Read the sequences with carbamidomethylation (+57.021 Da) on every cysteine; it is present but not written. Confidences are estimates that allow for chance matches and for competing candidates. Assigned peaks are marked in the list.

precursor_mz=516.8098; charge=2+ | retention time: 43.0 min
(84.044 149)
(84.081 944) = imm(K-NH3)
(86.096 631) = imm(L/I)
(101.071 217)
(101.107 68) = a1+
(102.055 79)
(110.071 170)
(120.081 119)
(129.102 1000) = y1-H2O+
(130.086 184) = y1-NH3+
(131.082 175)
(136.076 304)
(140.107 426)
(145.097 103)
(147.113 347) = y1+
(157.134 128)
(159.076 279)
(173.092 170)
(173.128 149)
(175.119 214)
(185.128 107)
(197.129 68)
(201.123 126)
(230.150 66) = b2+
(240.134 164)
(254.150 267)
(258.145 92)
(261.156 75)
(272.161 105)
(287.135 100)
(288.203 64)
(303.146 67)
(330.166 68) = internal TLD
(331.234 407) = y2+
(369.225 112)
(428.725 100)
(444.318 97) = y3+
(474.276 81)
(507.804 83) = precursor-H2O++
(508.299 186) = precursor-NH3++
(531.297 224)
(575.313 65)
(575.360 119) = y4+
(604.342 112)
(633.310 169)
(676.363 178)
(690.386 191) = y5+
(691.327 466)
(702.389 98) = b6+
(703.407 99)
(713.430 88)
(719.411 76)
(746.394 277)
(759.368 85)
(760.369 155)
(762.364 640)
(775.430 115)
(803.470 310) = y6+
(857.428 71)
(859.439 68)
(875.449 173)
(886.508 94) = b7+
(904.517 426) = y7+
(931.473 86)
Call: KTLDMIK[+56.0262]K (high, 90%)
Molecular formula: C46H85N11O13S | Precursor error: +0.1 ppm | Share of listed intensity explained: 42% | Bond coverage: 7 of 7 | Observed mass: 1031.605 Da

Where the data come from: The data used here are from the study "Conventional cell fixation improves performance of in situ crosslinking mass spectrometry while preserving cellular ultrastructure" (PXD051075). The study covers Escherichia coli and Homo sapiens. The sample: strain: A549; material: cells; treatment: 4% formaldehyde fixation; dose: 1 mM labeling reagent; time: 30 min labeling; medium: Ham's F-12K with 10% FBS. Digestion was done with trypsin. The peptide ions were fragmented by HCD; the mass spectrometer was Orbitrap Eclipse.